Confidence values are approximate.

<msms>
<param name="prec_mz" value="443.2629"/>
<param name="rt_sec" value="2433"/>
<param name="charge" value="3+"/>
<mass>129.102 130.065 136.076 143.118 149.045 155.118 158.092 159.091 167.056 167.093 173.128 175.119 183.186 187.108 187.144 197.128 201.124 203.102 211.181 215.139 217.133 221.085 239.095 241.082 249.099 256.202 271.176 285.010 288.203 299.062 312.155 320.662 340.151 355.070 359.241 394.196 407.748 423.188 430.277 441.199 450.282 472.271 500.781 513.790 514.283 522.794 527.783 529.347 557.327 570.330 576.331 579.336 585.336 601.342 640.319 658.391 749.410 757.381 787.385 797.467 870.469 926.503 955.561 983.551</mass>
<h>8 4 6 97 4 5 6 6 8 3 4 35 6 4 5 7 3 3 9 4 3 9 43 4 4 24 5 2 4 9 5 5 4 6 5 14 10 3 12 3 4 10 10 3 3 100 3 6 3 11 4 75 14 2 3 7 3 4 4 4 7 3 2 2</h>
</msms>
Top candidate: [Carbamidomethyl]-LLTEREVAALR
ID confidence: 0.90
Runners-up: none in contention
Formula: C57H102N18O18; Mass error: +3.7 ppm; Source protein: Filensin (BFSP1, Q12934); Observed mass: 1326.767 Da
Marked peaks: [(175.119, "y(1)"), (288.203, "y(2)"), (359.241, "y(3)"), (430.277, "y(4)"), (529.347, "y(5)"), (658.391, "y(6)"), (407.748, "y(7)++"), (472.271, "y(8)++"), (522.794, "y(9)++"), (579.336, "y(10)++"), (514.283, "b(4)"), (158.092, "y(1)-NH3"), (271.176, "y(2)-NH3"), (797.467, "y(7)-NH3"), (926.503, "y(8)-NH3"), (513.790, "y(9)-H2O++"), (570.330, "y(10)-H2O++"), (143.118, "a(1)"), (256.202, "a(2)"), (187.144, "int. LT-CO"), (197.128, "int. LT-H2O"), (215.139, "int. LT")]

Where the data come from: The sample derives from Homo sapiens. The sample: material: lens fiber cells; extract: urea-insoluble fraction; lens region: outer nucleus. The peptides come from proteins digested with trypsin. Data were collected with HCD fragmentation on Q Exactive.